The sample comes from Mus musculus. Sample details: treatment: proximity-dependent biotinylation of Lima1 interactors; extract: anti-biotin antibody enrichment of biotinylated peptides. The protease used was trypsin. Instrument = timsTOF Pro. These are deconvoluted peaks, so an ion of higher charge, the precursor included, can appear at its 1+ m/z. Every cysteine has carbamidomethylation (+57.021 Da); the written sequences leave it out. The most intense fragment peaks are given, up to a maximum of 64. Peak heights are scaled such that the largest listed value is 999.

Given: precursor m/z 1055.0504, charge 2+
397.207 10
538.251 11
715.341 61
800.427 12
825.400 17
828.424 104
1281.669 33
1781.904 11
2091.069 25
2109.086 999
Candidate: DVLSYHIPFLVSSIEDFK 0.90
Mods: none
Molecular formula: C100H149N21O29
Explained intensity: 98%
Source protein: Nck-associated protein 1 (Nckap1, P28660)
Precursor neutral mass: 2108.086 Da
Explained peaks: 397.207 = b4-H2O, 538.251 = y4, 715.341 = b6, 800.427 = a7, 825.400 = y7, 828.424 = b7, 1281.669 = y11, 1781.904 = y15, 2109.086 = prec